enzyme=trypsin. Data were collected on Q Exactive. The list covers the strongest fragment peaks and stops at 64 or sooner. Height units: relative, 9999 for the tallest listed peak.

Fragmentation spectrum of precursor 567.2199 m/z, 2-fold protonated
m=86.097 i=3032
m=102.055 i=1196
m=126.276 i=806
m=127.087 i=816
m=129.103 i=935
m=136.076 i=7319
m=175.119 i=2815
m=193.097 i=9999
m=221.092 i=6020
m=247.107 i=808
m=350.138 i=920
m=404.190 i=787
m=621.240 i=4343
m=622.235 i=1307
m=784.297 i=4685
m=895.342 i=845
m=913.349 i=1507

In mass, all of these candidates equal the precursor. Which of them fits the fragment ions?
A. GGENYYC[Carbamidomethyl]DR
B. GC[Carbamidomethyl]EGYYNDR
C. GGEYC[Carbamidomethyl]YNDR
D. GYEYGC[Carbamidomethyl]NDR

D, which is GYEYGC[Carbamidomethyl]NDR. The number of matched b and y ions is 1 for A, 2 for B, 2 for C and 7 for D.

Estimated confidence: very high, 99%
Peaks accounted for:
* 175.119 = y1 +R
* 404.190 = y3 +ND
* 621.240 = y5 +GC[Carbamidomethyl]
* 784.297 = y6 +Y
* 913.349 = y7 +E
* 221.092 = b2 +GY
* 350.138 = b3 +E
* 895.342 = y7-H2O
* 193.097 = a2
* 102.055 = E immonium
* 136.076 = Y immonium